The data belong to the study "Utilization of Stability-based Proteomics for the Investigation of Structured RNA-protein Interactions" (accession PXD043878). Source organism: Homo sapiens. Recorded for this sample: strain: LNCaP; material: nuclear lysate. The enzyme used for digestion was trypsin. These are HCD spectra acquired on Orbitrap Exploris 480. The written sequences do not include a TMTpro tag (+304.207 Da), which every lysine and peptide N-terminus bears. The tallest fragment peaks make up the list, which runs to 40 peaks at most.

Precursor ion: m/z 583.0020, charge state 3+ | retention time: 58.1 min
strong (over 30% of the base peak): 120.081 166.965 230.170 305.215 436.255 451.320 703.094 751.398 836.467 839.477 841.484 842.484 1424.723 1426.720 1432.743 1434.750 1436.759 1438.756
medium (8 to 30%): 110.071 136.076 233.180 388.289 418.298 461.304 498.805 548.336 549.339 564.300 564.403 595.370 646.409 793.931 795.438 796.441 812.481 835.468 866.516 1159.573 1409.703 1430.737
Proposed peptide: MISDAIPELK, carrying a sodium ion in place of a proton (+21.982 Da) at an undetermined site
Estimated probability: 90%
Protein match: Malate dehydrogenase, mitochondrial (MDH2, P40926)
Location: 315-324
Taxon: Homo sapiens
Neutral mass: 1745.984 Da
What each peak is: {"305.22": "whole tag", "436.26": "b1", "451.32": "y1", "498.81": "y6^2+", "549.34": "b2", "564.40": "y2", "751.40": "b4", "812.48": "y4"}